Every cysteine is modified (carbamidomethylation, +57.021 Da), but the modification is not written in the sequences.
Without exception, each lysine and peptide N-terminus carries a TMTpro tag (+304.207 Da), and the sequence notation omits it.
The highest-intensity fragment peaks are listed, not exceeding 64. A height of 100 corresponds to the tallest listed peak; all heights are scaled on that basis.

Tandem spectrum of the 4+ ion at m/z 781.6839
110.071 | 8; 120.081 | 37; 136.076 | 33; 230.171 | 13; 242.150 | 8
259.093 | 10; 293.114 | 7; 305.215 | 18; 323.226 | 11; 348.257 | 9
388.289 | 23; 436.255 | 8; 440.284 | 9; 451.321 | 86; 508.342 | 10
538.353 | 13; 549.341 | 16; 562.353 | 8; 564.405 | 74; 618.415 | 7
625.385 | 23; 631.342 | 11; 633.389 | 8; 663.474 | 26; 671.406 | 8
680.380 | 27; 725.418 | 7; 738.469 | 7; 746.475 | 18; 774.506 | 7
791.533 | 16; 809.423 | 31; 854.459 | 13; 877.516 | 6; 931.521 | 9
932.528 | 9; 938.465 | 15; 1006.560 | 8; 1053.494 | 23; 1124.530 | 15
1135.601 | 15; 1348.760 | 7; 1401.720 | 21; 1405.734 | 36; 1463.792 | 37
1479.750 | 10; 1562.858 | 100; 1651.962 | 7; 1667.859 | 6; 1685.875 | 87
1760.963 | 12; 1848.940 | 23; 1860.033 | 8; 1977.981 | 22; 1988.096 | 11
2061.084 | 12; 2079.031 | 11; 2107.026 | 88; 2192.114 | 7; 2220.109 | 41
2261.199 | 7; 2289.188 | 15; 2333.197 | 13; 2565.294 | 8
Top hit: MLMEEDAEKYEELLQVIK
Est. probability: 99%
Molecular formula: C121[13C]21H234N24[15N]6O42S2; Bonds covered: 16 of 17; Taxon: Rattus norvegicus; Precursor neutral mass: 3122.706 Da; Order taken from the database: E8-K9
Fragment annotation: 136.076 is Y immonium; 242.150 is internal-LQ; 259.093 is internal-EE; 293.114 is internal-YE; 305.215 is cleaved tag; 436.255 is b1; 451.321 is y1; 549.341 is b2; 562.353 is internal-EK; 564.405 is y2; 633.389 is internal-AEK; 663.474 is y3; 680.380 is b3; 725.418 is internal-EKY; 774.506 is y4-NH3; 791.533 is y4; 809.423 is b4; 854.459 is internal-EKYE; 938.465 is b5; 1053.494 is b6; 1124.530 is b7; 1667.859 is b9-H2O; 1685.875 is b9; 1848.940 is b10; 1977.981 is b11; 2079.031 is a12; 2107.026 is b12; 2192.114 is a13; 2220.109 is b13; 2333.197 is b14

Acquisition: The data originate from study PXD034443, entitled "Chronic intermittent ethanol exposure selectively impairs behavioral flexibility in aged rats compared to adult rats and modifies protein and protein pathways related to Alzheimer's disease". The biological material was derived from Rattus norvegicus. The sample was digested using trypsin. The data come from Q Exactive HF.